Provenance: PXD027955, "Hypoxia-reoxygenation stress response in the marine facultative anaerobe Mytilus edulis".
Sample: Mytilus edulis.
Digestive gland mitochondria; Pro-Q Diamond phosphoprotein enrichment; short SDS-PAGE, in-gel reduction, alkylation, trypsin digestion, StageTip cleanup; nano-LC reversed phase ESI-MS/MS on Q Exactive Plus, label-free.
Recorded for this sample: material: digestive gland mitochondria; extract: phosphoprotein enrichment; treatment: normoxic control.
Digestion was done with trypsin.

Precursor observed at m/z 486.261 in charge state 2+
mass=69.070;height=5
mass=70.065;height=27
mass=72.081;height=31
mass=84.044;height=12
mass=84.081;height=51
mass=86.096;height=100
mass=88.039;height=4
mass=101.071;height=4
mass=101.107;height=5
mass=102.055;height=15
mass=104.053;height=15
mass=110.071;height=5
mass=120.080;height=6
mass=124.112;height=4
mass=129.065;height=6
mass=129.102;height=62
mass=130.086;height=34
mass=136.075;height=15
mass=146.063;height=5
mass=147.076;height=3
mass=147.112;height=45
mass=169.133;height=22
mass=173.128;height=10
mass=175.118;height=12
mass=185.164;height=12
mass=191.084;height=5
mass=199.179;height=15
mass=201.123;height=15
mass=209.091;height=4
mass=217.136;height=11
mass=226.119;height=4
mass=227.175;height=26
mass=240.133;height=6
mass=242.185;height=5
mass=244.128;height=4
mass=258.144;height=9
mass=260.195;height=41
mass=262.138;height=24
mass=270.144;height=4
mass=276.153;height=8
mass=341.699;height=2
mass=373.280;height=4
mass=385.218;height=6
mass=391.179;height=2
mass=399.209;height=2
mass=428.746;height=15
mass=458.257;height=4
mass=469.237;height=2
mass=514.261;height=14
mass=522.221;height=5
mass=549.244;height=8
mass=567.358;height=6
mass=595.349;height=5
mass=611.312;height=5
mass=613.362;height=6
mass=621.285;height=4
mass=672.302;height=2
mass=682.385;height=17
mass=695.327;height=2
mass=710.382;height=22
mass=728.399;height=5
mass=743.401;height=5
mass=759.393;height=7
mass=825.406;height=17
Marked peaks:
70.065 Imm-P
72.081 Imm-V
84.044 Imm-E-H2O
84.081 Imm-K-NH3
86.096 Imm-L/I
88.039 a1
101.107 Imm-K
102.055 Imm-E
129.102 y1-H2O
130.086 y1-NH3
147.112 y1
201.123 a2
244.128 y2-H2O
262.138 y2
385.218 b3
428.746 y7++
458.257 y4
514.261 b4
611.312 b5
682.385 a6
710.382 b6
743.401 y6
825.406 b7
Peptide: DLREPVDK - 99%
Mods: none | Monoisotopic mass: 970.5084 Da | Source protein: MMEL1 (MEDL_17309, A0A8S3R7I6) | Taxon: Mytilus edulis | Measured neutral mass: 970.507 Da